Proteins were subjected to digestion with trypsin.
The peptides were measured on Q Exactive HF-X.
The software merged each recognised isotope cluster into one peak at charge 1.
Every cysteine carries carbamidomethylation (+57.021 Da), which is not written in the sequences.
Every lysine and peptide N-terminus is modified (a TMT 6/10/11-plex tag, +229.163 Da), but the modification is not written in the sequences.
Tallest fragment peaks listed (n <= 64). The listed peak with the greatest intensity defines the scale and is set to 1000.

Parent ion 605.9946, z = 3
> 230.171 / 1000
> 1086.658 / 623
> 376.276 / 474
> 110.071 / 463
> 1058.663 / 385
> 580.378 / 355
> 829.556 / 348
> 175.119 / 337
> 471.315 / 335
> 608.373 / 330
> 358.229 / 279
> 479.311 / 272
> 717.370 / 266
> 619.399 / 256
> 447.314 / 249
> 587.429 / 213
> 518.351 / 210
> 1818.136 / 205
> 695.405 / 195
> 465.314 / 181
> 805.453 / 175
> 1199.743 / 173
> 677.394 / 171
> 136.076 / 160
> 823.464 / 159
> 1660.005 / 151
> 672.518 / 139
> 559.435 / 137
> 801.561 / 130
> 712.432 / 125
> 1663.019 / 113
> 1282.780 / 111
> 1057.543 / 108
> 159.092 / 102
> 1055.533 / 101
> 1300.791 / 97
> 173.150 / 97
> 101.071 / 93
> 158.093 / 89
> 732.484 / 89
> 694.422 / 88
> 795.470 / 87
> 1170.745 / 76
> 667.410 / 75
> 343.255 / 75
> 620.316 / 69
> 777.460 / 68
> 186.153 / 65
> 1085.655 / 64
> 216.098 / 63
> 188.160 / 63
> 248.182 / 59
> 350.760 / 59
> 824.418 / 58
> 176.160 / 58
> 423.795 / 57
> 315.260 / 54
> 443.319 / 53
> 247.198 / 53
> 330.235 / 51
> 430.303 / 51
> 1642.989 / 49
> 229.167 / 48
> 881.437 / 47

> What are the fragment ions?
175.12 [y1], 620.32 [y5], 717.37 [y6], 358.23 [b1], 471.32 [b2], 608.37 [b3], 695.41 [b4], 823.46 [b5], 158.09 [y1-NH3], 677.39 [b4-H2O], 805.45 [b5-H2O], 330.24 [a1], 443.32 [a2], 580.38 [a3], 667.41 [a4], 795.47 [a5], 101.07 [Imm-Q], 110.07 [Imm-H], 136.08 [Imm-Y], 159.09 [Imm-W], 230.17 [intact tag]

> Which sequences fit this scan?
QLHSQLYPTWSAR
Probability: 0.99

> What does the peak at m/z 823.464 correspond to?
Peak m/z 823.464 -> b5: the first 5 residues (QLHSQ), charge 1+.

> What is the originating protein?
Transcription factor 7-like 1 (TCF7L1, Q9HCS4), residues 404 to 416.

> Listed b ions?
b1, b2, b3, b4 and b5.

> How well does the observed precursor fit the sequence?
Computed m/z 605.9950, giving -0.6 ppm error.